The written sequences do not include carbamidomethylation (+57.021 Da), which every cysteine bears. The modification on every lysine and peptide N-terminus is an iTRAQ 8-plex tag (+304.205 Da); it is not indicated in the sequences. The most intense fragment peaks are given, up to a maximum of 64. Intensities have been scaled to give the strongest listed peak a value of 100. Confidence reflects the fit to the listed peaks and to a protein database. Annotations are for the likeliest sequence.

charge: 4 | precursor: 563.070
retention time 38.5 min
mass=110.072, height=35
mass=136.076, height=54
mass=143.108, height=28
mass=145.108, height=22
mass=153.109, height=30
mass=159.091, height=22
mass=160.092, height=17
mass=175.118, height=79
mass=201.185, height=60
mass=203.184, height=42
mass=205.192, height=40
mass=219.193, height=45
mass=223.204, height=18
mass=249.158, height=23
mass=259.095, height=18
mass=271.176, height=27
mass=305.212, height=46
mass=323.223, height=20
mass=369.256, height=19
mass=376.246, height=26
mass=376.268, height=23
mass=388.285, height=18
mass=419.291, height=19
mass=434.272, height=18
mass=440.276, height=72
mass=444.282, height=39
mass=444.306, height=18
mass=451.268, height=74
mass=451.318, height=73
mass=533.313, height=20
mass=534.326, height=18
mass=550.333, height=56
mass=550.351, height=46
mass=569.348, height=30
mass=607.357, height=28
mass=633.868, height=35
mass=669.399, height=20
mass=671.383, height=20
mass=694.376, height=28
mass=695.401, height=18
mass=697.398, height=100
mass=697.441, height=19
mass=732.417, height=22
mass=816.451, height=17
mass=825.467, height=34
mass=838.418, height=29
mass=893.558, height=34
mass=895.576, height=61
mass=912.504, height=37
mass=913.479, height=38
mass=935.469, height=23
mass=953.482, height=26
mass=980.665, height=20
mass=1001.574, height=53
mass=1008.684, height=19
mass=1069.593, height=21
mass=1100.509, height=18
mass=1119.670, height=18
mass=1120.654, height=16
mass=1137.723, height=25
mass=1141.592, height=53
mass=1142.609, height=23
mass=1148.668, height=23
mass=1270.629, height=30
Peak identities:
175.118  y1
451.268  y3
550.333  y4
697.398  y5
825.467  y7
912.504  y8
369.256  b1++
895.576  b3
1008.684  b4
1137.723  b5
569.348  b5++
633.868  b6++
669.399  b7++
271.176  y2-NH3
533.313  y4-NH3
732.417  b9-H2O++
980.665  a4
136.076  immonium Y
305.212  cleaved tag
Candidate sequences:
- KTGIEEASGAFVYLR 0.99
Theoretical neutral mass: 2248.2677 Da; Intensity explained: 37%; Backbone bonds with an ion: 11 of 14; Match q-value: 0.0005; Protein: Tyrosine-protein phosphatase non-receptor type (PTPN6, A0ABI7YN24); Protein positions: 196-210; Species: Felis catus; Observed mass: 2248.251 Da; Residues whose order the peaks leave open: T2-G3, G9-A10, Y13-L14

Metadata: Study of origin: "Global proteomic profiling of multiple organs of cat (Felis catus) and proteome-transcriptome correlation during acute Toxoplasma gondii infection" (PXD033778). The biological material was derived from Felis catus. The sample: time: 7 days post-infection. Digestion: trypsin. Which instrument? TripleTOF 5600.